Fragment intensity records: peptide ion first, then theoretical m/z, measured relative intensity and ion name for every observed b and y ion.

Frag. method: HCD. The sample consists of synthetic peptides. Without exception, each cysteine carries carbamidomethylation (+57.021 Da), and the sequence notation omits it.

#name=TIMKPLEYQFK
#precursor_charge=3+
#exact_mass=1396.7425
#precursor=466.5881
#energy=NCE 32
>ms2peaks
[147.113,4] = y1,
[215.139,10] = b2,
[294.181,10] = y2,
[346.180,1] = b3,
[422.240,7] = y3,
[462.745,31] = y7^2,
[526.792,12] = y8^2,
[571.327,1] = b5,
[585.303,17] = y4,
[592.313,3] = y9^2,
[648.855,1] = y10^2,
[684.411,1] = b6,
[714.346,18] = y5,
[813.454,1] = b7,
[827.430,13] = y6,
[924.483,100] = y7,
[1052.578,4] = y8,
[1183.618,1] = y9
$$$$

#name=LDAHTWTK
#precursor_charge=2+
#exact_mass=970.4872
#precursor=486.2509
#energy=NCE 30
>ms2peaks
[147.113,69] = y1,
[229.118,59] = b2,
[248.160,24] = y2,
[336.677,25] = y5^2,
[372.195,100] = y6^2,
[429.709,73] = y7^2,
[434.240,25] = y3,
[437.214,15] = b4,
[535.287,70] = y4,
[538.262,17] = b5,
[672.346,36] = y5,
[724.341,9] = b6,
[743.383,56] = y6,
[825.389,14] = b7,
[858.410,65] = y7
$$$$

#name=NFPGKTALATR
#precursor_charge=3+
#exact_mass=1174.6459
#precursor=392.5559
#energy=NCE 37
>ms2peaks
[175.119,51] = y1,
[262.119,4] = b2,
[276.167,16] = y2,
[347.204,56] = y3,
[380.737,4] = y7^2,
[409.248,2] = y8^2,
[457.775,6] = y9^2,
[460.288,37] = y4,
[531.325,55] = y5,
[632.373,100] = y6,
[760.468,13] = y7,
[817.489,48] = y8
$$$$

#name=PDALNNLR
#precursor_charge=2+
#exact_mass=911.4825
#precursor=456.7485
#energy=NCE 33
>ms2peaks
[175.119,44] = y1,
[213.087,46] = b2,
[284.124,36] = b3,
[288.203,7] = y2,
[397.208,4] = b4,
[402.246,10] = y3,
[516.289,44] = y4,
[629.373,30] = y5,
[700.410,76] = y6,
[815.437,100] = y7
$$$$

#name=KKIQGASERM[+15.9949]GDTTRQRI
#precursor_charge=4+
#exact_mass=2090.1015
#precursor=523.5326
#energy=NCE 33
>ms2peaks
[129.102,70] = b2^2,
[257.197,10] = b2,
[337.209,3] = y5^2,
[357.219,6] = b7^2,
[370.281,5] = b3,
[387.733,49] = y6^2,
[417.219,5] = y10^3,
[473.757,5] = y8^2,
[531.930,19] = y14^3,
[574.616,47] = y15^3,
[612.311,100] = y16^3,
[655.009,54] = y17^3,
[659.333,6] = b12^2
$$$$

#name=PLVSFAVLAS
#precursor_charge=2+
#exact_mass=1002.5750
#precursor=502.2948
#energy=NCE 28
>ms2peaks
[106.050,14] = y1,
[177.087,32] = y2,
[211.144,12] = b2,
[290.171,6] = y3,
[310.213,13] = b3,
[397.245,5] = b4,
[544.313,5] = b5,
[615.350,48] = b6,
[714.419,100] = b7,
[827.503,19] = b8
$$$$

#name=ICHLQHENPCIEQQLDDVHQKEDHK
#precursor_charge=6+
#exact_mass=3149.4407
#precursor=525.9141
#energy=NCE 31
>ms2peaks
[147.113,30] = y1,
[274.122,8] = b2,
[284.172,33] = y2,
[306.813,5] = b7^3,
[344.828,7] = b8^3,
[399.199,7] = y3,
[461.230,18] = y7^2,
[510.765,23] = y8^2,
[516.738,100] = b8^2,
[528.241,6] = y4,
[565.264,22] = b9^2,
[568.278,25] = y9^2,
[625.792,66] = y10^2,
[645.279,57] = b10^2,
[652.324,15] = b5,
[682.334,42] = y11^2,
[701.821,11] = b11^2,
[746.363,9] = y12^2,
[766.343,20] = b12^2,
[784.395,14] = y6,
[1032.468,15] = b8
$$$$

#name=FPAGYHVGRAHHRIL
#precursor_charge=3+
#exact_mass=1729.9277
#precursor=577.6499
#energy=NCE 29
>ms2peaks
[132.102,2] = y1,
[245.128,10] = b2,
[316.166,4] = b3,
[529.820,6] = y9^2,
[598.350,20] = y10^2,
[679.881,9] = y11^2,
[708.392,40] = y12^2,
[743.911,100] = y13^2,
[792.437,38] = y14^2
$$$$

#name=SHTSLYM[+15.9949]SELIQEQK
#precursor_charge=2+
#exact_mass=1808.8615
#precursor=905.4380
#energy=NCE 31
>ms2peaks
[147.113,8] = y1,
[225.098,100] = b2,
[275.171,11] = y2,
[326.146,28] = b3,
[404.214,7] = y3,
[413.178,7] = b4,
[526.262,9] = b5,
[532.273,17] = y4,
[645.357,11] = y5,
[689.325,9] = b6,
[758.441,8] = y6,
[836.361,8] = b7,
[861.922,3] = y14^2,
[974.515,12] = y8,
[1052.435,7] = b9,
[1121.551,6] = y9,
[1165.519,14] = b10,
[1278.604,8] = b11,
[1284.614,11] = y10,
[1397.698,3] = y11,
[1406.662,3] = b12,
[1484.730,10] = y12,
[1585.778,9] = y13
$$$$

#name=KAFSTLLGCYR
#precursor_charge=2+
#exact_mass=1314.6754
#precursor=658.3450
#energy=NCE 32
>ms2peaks
[175.119,9] = y1,
[200.139,18] = b2,
[338.182,4] = y2,
[347.208,14] = b3,
[434.240,7] = b4,
[498.213,5] = y3,
[535.287,5] = b5,
[555.234,58] = y4,
[648.372,9] = b6,
[668.318,56] = y5,
[761.456,7] = b7,
[781.403,38] = y6,
[818.477,1] = b8,
[882.450,42] = y7,
[969.482,77] = y8,
[978.508,2] = b9,
[1116.551,100] = y9,
[1141.571,1] = b10,
[1187.588,79] = y10
$$$$

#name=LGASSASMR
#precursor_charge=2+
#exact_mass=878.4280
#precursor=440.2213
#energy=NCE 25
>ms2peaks
[171.113,57] = b2,
[175.119,3] = y1,
[242.150,21] = b3,
[276.134,1] = y5^2,
[306.159,2] = y2,
[319.650,3] = y6^2,
[329.182,6] = b4,
[355.169,3] = y7^2,
[383.679,1] = y8^2,
[393.191,11] = y3,
[416.214,1] = b5,
[464.229,19] = y4,
[487.251,1] = b6,
[551.261,43] = y5,
[574.283,1] = b7,
[638.293,68] = y6,
[709.330,51] = y7,
[766.351,100] = y8
$$$$

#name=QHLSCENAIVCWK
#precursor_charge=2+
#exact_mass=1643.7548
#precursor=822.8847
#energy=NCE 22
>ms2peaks
[147.113,11] = y1,
[266.125,61] = b2,
[333.192,17] = y2,
[379.209,44] = b3,
[493.223,100] = y3,
[592.291,71] = y4,
[758.855,53] = y12^2,
[1053.478,20] = b9,
[1152.547,24] = b10,
[1266.561,92] = y10,
[1379.645,68] = y11
$$$$

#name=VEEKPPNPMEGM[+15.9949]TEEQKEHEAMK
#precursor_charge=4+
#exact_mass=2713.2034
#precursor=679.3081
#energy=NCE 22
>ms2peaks
[229.118,39] = b2,
[358.161,3] = b3,
[397.706,11] = b7^2,
[446.232,23] = b8^2,
[486.256,3] = b4,
[511.752,8] = b9^2,
[576.274,12] = b10^2,
[604.784,3] = b11^2,
[640.943,55] = y16^3,
[680.314,8] = y11^2,
[743.659,23] = y19^3,
[744.334,10] = y6,
[782.343,29] = y13^2,
[786.357,11] = y20^3,
[794.404,24] = b7,
[829.371,100] = y21^3,
[846.864,61] = y14^2,
[872.386,47] = y22^3,
[960.910,17] = y16^2,
[1114.985,4] = y19^2
$$$$